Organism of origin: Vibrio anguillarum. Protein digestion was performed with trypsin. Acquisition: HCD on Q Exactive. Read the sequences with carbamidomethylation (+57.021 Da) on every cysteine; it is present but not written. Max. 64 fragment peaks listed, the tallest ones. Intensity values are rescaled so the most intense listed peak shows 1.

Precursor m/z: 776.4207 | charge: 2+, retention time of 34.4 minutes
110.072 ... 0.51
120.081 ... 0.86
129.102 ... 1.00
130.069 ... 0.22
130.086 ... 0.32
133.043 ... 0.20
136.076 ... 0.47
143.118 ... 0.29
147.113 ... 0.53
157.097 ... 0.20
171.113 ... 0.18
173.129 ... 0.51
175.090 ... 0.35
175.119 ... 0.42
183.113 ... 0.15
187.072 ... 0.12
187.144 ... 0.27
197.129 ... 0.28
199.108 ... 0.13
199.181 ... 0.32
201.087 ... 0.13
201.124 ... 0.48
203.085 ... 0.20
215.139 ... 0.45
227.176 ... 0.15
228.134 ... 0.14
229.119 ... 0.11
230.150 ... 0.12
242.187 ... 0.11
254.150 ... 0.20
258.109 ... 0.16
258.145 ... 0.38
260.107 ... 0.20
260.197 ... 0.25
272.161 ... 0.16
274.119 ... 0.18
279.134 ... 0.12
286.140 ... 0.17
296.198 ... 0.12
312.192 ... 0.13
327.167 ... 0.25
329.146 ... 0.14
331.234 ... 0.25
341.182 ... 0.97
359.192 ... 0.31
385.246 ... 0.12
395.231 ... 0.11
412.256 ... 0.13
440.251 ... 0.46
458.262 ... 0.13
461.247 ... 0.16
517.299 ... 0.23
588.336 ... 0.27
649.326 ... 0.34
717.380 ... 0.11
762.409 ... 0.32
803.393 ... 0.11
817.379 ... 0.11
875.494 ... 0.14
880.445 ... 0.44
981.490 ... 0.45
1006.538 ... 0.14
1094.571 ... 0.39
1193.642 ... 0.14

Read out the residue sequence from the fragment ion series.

The precursor at m/z 776.4207, charge 2+, has a neutral mass of 1550.827 Da.

Starting from water plus a proton (19.018), the y series reads from the C-terminus:
y1 147.113: +128.095 = K
y2 260.197: +113.084 = L/I
y3 331.234: +71.037 = A
y? 517.299: +186.065 = a mass that would fit W, or A + D, or E + G
y? 588.336: +71.037 = A
y? 717.380: +129.044 = E
y? 880.445: +163.065 = Y
y? 981.490: +101.045 = T
y? 1094.571: +113.081 = L/I
y? 1193.642: +99.071 = V
The gap from the last y ion to the whole peptide (MH+) is 358.19, which corresponds to a gap of unknown composition

b ions, from the N-terminus, starting at a proton (1.007):
b? 258.145: +257.138 = a mass that would fit E + K, or R + T
b? 359.192: +101.047 = T
b? 458.262: +99.070 = V

Putting the steps together: (257.138 Da)TVLTYEA(186.065 Da)ALK. This is not a full sequence. Each L may be isoleucine.

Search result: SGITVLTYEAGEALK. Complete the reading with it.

SGI weighs 257.138, for the gap of 257.138.
GE weighs 186.064, for the gap of 186.065.
The whole peptide comes to 1550.819 Da, against 1550.827 measured.

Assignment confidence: 0.98
Fragment assignments:
| m/z | ion |
|---|---|
| 129.102 | y1-H2O+ |
| 130.086 | y1-NH3+ |
| 136.076 | imm. Y |
| 147.113 | y1+ |
| 230.150 | a3+ |
| 242.187 | y2-H2O+ |
| 254.150 | GIT-H2O internal |
| 258.109 | EAG internal |
| 258.145 | b3+ |
| 260.197 | y2+ |
| 272.161 | GIT internal |
| 329.146 | AGEA internal |
| 331.234 | y3+ |
| 341.182 | b4-H2O+ |
| 359.192 | b4+ |
| 440.251 | b5-H2O+ |
| 458.262 | b5+ |
| 517.299 | y5+ |
| 588.336 | y6+ |
| 717.380 | y7+ |
| 880.445 | y8+ |
| 981.490 | y9+ |
| 1094.571 | y10+ |
| 1193.642 | y11+ |